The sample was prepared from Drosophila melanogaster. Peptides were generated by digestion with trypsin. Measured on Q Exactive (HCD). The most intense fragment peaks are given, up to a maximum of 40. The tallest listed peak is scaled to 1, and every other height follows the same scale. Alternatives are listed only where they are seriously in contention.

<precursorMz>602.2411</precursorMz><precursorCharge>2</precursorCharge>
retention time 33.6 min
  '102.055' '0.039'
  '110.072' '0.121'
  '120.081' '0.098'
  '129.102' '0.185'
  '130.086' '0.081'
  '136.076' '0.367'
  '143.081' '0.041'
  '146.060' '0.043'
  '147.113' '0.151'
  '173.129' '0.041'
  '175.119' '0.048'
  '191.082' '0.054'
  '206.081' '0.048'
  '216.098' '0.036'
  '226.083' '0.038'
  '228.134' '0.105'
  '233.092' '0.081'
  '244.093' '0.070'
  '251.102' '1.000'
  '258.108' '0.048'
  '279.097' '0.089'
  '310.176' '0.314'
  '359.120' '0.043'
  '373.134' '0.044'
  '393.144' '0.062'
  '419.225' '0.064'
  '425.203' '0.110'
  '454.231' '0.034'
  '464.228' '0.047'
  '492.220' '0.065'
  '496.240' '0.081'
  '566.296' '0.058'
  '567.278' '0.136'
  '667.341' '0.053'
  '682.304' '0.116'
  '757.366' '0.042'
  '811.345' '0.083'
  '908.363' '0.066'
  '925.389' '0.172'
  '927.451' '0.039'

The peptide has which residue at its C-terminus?
K, that is, lysine.

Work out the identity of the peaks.
102.055: E immonium; 129.102: y1-H2O; 130.086: y1-NH3; 136.076: Y immonium; 143.081: int AA; 147.113: y1; 216.098: int NE-CO; 226.083: int NE-H2O; 244.093: int NE; 251.102: a2; 258.108: int DAA; 279.097: b2; 310.176: y2; 359.120: int NED; 373.134: int DAAD; 393.144: b3; 425.203: y3; 496.240: y4; 567.278: y5; 682.304: y6; 811.345: y7; 908.363: y8-NH3; 925.389: y8

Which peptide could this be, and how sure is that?
1. DYNEDAADYK	99%

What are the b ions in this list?
b2 and b3.